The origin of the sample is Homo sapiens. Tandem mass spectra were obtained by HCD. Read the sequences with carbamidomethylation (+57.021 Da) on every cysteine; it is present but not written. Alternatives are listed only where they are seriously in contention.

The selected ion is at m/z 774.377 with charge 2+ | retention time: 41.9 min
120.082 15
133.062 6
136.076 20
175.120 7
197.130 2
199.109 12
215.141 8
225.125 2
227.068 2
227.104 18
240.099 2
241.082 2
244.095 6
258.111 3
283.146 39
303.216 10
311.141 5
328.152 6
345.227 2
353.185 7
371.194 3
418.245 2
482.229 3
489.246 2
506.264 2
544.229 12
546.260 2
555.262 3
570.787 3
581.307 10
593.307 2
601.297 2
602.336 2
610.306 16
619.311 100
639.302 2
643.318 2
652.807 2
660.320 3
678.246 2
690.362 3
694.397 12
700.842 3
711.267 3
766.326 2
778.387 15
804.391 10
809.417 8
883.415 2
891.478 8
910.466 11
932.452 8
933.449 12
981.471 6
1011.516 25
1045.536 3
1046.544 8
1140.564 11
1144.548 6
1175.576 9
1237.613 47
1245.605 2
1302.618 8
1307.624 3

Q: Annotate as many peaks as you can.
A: y2 +RK at 303.216 | y3 +D at 418.245 | y4 +Y at 581.307 | y5 +I at 694.397 | y6 +D at 809.417 | y7 +T at 910.466 | y8 +T at 1011.516 | y8(2+) at 506.264 | y9 +E at 1140.564 | y9(2+) at 570.787 | y10 +P at 1237.613 | y10(2+) at 619.311 | y11(2+) +Y at 700.842 | b2 +FY at 311.141 | y10-H2O(2+) at 610.306 | a2 at 283.146 | int PE-CO at 199.109 | int PE at 227.104 | int PET at 328.152 | int PETTD at 544.229 | imm. F at 120.082 | imm. Y at 136.076

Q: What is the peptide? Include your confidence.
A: FYPETTDIYDRK
How sure: 99%